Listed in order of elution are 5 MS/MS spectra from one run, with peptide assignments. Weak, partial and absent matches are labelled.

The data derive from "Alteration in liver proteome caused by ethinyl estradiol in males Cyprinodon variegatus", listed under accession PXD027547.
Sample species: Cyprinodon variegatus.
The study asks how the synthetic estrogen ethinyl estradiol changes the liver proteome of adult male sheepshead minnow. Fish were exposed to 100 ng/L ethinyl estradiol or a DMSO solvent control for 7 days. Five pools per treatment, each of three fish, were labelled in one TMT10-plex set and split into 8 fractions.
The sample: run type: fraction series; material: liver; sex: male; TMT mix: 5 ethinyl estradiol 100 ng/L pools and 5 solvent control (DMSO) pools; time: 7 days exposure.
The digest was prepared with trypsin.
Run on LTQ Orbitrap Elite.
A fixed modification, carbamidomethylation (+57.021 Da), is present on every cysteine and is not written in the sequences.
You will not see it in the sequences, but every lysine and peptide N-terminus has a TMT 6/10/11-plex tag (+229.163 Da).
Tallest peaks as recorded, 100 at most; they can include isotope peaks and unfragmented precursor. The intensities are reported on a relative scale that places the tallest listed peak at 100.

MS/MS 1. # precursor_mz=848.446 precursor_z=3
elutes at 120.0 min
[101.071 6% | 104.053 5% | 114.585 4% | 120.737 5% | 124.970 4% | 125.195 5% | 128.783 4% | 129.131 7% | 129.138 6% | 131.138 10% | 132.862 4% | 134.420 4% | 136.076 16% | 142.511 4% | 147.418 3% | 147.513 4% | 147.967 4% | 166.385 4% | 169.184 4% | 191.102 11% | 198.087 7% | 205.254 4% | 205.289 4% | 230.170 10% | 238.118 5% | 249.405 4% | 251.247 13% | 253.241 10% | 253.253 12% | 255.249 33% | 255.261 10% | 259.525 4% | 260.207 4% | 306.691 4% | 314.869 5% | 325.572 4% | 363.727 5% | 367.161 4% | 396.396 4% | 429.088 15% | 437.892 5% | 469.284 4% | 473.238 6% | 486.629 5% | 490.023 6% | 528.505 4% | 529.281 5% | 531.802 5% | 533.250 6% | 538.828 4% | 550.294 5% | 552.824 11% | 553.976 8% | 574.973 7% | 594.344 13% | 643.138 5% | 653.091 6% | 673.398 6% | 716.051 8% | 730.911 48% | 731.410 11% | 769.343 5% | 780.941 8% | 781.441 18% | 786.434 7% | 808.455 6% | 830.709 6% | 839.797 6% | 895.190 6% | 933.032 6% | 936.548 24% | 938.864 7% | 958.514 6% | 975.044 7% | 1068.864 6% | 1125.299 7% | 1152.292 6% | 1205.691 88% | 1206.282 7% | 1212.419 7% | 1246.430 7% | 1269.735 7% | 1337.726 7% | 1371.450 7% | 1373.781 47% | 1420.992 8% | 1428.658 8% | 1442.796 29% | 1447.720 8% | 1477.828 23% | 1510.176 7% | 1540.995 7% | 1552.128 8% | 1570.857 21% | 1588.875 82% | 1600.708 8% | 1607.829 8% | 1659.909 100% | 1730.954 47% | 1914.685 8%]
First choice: GEYKPATPASQAAMQSLYTA (confidence 0.85)
PTMs: only the fixed ones
Elemental formula: C107[13C]8H181N25[15N]2O35S
Backbone bonds with an ion: 9 of 19
Peak assignments: 101.07 (Imm-Q) | 104.05 (Imm-M) | 129.13 (tag reporter) | 129.14 (tag reporter) | 131.14 (tag reporter) | 136.08 (Imm-Y) | 191.10 (y2) | 230.17 (tag ion) | 552.82 (b6^2) | 594.34 (b7-18^2) | 730.91 (b10^2) | 731.41 (b10^2 M+1) | 786.43 (b11-17^2) | 936.55 (b4) | 1205.69 (b7) | 1373.78 (b9) | 1442.80 (b10-18) | 1570.86 (b11-18) | 1588.88 (b11) | 1659.91 (b12) | 1730.95 (b13)

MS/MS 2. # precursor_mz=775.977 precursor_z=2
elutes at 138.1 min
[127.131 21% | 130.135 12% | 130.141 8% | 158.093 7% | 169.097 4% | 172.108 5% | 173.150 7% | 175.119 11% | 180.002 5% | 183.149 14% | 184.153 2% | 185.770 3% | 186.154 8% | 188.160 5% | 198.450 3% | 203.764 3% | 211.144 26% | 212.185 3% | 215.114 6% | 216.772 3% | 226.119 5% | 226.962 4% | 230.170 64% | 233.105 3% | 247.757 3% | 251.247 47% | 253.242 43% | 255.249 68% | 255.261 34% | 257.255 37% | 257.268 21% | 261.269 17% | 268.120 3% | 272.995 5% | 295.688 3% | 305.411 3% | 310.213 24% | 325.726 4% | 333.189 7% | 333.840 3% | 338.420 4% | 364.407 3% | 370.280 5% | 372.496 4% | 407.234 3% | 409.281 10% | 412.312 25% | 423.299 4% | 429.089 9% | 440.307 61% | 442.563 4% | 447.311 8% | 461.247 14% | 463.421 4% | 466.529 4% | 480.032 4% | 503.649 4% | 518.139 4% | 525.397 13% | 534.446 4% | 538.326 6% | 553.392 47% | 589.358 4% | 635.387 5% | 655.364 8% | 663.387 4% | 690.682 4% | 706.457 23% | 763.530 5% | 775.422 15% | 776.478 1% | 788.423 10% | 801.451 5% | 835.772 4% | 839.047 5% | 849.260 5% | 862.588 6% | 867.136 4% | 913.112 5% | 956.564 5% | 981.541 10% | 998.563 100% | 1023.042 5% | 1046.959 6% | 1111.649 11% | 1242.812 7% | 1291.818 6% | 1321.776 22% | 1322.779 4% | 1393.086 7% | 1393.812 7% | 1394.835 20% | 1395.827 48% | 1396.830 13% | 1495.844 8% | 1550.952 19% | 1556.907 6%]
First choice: PLIPIVVEQTGR (confidence 0.99)
PTMs: only the fixed ones
Elemental formula: C68[13C]4H124N17[15N]O19
Backbone bonds with an ion: 6 of 11
From protein: ATP-dependent Clp protease proteolytic subunit (A0A3Q2CE19)
Peak assignments: 127.13 (tag reporter) | 130.14 (tag reporter) | 130.14 (tag reporter) | 158.09 (y1-17) | 175.12 (y1) | 215.11 (y2-17) | 230.17 (tag ion) | 310.21 (PIV internal) | 333.19 (y3) | 409.28 (PIVV internal) | 412.31 (a2) | 423.30 (IPIV internal) | 440.31 (b2) | 461.25 (y4) | 525.40 (a3) | 538.33 (PIVVE internal) | 553.39 (b3) | 763.53 (b5) | 788.42 (y7) | 981.54 (y9-17) | 998.56 (y9) | 1111.65 (y10) | 1550.95 (precursor)

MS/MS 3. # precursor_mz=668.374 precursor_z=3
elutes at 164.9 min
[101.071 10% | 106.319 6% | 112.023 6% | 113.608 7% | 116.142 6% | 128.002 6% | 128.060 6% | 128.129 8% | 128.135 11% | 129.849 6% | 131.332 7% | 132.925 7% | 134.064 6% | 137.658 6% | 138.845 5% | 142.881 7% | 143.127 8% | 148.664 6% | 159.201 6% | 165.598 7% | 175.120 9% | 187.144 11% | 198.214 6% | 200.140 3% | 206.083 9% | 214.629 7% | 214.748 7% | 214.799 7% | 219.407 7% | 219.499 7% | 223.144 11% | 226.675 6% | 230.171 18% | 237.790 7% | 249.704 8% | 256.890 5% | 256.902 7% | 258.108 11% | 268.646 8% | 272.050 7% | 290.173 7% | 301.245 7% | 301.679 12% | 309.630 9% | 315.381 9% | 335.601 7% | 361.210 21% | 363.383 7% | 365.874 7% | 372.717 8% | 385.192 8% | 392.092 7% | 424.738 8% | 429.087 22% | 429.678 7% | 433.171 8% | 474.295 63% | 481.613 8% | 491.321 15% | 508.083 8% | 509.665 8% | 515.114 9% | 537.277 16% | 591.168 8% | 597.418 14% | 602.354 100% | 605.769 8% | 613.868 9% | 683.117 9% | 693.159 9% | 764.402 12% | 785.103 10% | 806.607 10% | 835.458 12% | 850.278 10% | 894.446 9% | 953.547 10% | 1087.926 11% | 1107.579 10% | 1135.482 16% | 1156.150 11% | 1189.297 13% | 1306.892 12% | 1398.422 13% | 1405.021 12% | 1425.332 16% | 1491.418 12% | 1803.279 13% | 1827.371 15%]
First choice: MIQPPVTLEQVFSQR isolated at M+1 (confidence 0.99)
PTMs: only the fixed ones
Elemental formula: C87[13C]4H149N22[15N]O25S
Backbone bonds with an ion: 7 of 14
From protein: ATG7 autophagy related 7 homolog (S. cerevisiae) (A0A3Q2E3D4)
Peak assignments: 101.07 (Imm-Q) | 128.13 (tag reporter) | 128.14 (tag reporter) | 175.12 (y1) | 230.17 (tag ion) | 361.21 (b1) | 474.30 (b2) | 537.28 (y4) | 602.35 (b3) | 764.40 (y6) | 1107.58 (y9)

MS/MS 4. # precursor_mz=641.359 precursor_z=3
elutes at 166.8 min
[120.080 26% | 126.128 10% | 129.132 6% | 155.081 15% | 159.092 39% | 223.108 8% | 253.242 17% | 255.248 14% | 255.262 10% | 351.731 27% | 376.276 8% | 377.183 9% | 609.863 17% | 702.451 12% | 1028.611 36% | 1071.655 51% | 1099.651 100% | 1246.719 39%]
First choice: KDPATGAFLWPGFG (confidence 0.85)
PTMs: only the fixed ones
Elemental formula: C87[13C]8H138N18[15N]2O22
Backbone bonds with an ion: 6 of 13
From protein: phosphoenolpyruvate carboxykinase (GTP) (A0A3Q2FEZ2)
Peak assignments: 120.08 (Imm-F) | 126.13 (tag reporter) | 129.13 (tag reporter) | 155.08 (PG internal) | 159.09 (Imm-W) | 223.11 (y2) | 351.73 (b2^2) | 377.18 (y4) | 702.45 (b2) | 1028.61 (b6) | 1071.66 (a7) | 1099.65 (b7) | 1246.72 (b8)

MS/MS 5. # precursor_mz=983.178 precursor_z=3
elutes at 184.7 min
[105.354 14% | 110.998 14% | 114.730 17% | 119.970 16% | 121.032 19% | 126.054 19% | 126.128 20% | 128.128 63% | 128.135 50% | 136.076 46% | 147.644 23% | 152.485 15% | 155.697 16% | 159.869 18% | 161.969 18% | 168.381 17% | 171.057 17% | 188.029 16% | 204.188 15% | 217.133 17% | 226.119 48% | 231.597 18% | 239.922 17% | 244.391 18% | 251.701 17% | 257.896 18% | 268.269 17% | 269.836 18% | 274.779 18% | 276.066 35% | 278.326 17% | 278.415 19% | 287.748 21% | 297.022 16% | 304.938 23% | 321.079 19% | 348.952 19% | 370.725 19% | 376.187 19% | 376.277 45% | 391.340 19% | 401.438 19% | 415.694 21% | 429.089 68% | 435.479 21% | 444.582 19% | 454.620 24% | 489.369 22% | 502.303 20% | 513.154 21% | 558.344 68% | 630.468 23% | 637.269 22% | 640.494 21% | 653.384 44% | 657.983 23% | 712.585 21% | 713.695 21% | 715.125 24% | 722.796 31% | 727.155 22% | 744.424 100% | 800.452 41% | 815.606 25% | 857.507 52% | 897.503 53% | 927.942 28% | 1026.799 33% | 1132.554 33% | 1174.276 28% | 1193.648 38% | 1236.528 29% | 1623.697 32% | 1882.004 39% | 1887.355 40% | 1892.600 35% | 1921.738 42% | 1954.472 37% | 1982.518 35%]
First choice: AGTVWIN[Deamidated]CYNVFVPQAPFGGYK (confidence 0.80); alternatively AGTVWINCYN[Deamidated]VFVPQAPFGGYK (confidence 0.10)
From protein: aldehyde dehydrogenase (NAD(+)) (A0A3Q2D3U8)
Peak assignments, assuming the first: 126.13 (tag reporter) | 128.13 (tag reporter) | 128.14 (tag reporter) | 136.08 (Imm-Y) | 376.28 (y1) | 558.34 (b4) | 653.38 (y4) | 744.42 (b5) | 800.45 (y5) | 857.51 (b6) | 897.50 (y6) | 1132.55 (b8) | 1193.65 (y9)